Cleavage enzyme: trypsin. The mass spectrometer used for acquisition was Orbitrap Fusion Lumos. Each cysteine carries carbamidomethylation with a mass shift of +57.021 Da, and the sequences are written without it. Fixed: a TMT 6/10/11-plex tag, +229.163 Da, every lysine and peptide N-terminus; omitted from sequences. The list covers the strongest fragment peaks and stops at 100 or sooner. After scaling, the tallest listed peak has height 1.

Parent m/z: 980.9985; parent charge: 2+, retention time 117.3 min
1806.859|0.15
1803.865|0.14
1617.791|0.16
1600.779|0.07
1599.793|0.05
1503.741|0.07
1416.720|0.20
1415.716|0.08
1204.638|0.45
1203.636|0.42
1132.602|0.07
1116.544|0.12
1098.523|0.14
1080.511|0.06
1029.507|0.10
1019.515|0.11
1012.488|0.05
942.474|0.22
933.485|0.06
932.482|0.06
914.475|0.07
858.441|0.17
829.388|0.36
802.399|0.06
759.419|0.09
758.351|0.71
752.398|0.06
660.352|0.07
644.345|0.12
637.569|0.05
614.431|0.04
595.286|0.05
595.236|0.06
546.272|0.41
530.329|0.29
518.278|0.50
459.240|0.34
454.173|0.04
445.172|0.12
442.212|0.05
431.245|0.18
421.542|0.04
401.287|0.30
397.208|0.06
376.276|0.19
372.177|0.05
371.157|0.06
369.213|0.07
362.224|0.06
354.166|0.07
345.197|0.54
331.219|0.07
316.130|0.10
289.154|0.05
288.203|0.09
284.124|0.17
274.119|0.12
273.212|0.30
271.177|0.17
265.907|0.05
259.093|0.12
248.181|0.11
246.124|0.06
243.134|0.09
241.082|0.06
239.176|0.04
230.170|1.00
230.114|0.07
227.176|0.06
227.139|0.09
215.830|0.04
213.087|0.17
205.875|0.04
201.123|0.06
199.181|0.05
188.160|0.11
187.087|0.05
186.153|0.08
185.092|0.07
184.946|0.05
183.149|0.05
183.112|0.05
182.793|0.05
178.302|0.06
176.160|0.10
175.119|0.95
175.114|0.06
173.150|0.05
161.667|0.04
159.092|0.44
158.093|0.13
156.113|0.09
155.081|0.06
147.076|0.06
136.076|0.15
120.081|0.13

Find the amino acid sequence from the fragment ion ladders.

With a charge of 2+, the precursor at m/z 980.9985 amounts to 1959.982 Da as a neutral molecule.

y-ion ladder, read starting at the C-terminus, from H2O plus a proton (19.018):
y1 175.119: +156.101 = R
y2 288.203: +113.084 = L/I
y3 401.287: +113.084 = L/I
y4 530.329: +129.042 = E
y? 932.482: +402.153 = an open gap
y? 1019.515: +87.033 = S
y? 1132.602: +113.087 = L/I
y? 1203.636: +71.034 = A
y? 1415.716: +212.080 = maybe D + P; order not shown
Delta (MH+ - last y): 545.27 = an open gap

b ions, from the N-terminus, starting at a proton (1.007):
b1 345.197: +344.190 = D with the terminal +229.16
b2 459.240: +114.043 = N
b3 546.272: +87.032 = S
b5 758.351: +212.079 = maybe D + P; order not shown
b6 829.388: +71.037 = A
b7 942.474: +113.086 = L/I
b8 1029.507: +87.033 = S
b9 1116.544: +87.037 = S

Joining the ladders at b 1116.544 and y 530.329: 315.12 = maybe E + W; order not shown

Sequence with mass gaps: DNS[212.079 Da]ALSS[315.12 Da]ELLR. Leu and Ile weigh the same, so both are written L.

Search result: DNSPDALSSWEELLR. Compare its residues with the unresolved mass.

212.079 Da is PD, whose residues add up to 212.080.
315.12 Da is WE, whose residues add up to 315.122.
Its calculated mass is 1959.974 Da, and the precursor gives 1959.982.

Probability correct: 0.99
Explained peaks: 158.093 y1-17 | 159.092 W immonium | 175.119 y1 | 183.112 internal LS-18 | 185.092 internal SP | 199.181 internal LL-28 | 201.123 internal LS | 213.087 internal PD | 227.176 internal LL | 230.170 cleaved tag | 241.082 internal EE-18 | 243.134 internal EL | 246.124 internal SW-28 | 259.093 internal EE | 271.177 y2-17 | 274.119 internal SW | 284.124 internal PDA | 288.203 y2 | 316.130 internal WE | 345.197 b1 | 354.166 internal EEL-18 | 371.157 internal SPDA | 372.177 internal EEL | 397.208 internal PDAL | 401.287 y3 | 431.245 a2 | 442.212 b2-17 | 445.172 internal WEE | 459.240 b2 | 518.278 a3 | 530.329 y4 | 546.272 b3 | 758.351 b5 | 829.388 b6 | 914.475 y7-18 | 932.482 y7 | 933.485 y7 isotope | 942.474 b7 | 1019.515 y8 | 1029.507 b8 | 1098.523 b9-18 | 1116.544 b9 | 1132.602 y9 | 1203.636 y10 | 1204.638 y10 isotope | 1415.716 y12